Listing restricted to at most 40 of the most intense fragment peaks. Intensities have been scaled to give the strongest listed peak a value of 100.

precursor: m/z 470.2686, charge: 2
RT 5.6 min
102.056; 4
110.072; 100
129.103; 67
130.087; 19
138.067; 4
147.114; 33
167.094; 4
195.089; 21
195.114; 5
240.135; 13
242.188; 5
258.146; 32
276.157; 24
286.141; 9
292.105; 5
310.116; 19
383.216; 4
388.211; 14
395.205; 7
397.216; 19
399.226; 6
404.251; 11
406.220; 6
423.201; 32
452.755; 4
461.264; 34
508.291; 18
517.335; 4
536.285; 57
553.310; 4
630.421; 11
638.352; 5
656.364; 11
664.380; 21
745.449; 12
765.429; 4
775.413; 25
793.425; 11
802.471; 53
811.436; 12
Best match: HGDLLKEK, 99%
Modifications: none | Elemental formula: C41H70N12O13 | Error: +4.4 ppm | Bonds covered: 7 of 7 | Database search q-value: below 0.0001 | Protein: Glutamate/leucine/phenylalanine/valine dehydrogenase signature (DEACI_0616, A0A8S0X3C6) | Taxon: Acididesulfobacillus acetoxydans | Stretches of unproven order: none
Ions assigned:
immonium H: 110.072
y1-H2O: 129.103
b5: 536.285
y7: 802.471
precursor-H2O^2: 461.264
y1: 147.114
y2-H2O: 258.146
b4: 423.201
b7-H2O: 775.413
y2: 276.157
b2: 195.089
b6: 664.380
b7^2: 397.216
y1-NH3: 130.087
b3: 310.116
a5: 508.291
b7-H2O^2: 388.211
y6: 745.449
b7: 793.425
y3: 404.251
y5: 630.421
GDL internal: 286.141
a4: 395.205
GDLL internal: 399.226
LK internal: 242.188
b3-H2O: 292.105
y4: 517.335
a7: 765.429
a2: 167.094
immonium E: 102.056

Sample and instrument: The biological material was derived from Acididesulfobacillus acetoxydans. Recorded for this sample: strain: DSM 29876; material: cells; medium: anoxic basal medium with glycerol and yeast extract; time: mid-exponential phase; treatment: nitrate as electron acceptor (20 mM nitrate). Protease for the digest: trypsin. Mass spectrometer Orbitrap Exploris 480, fragmentation HCD.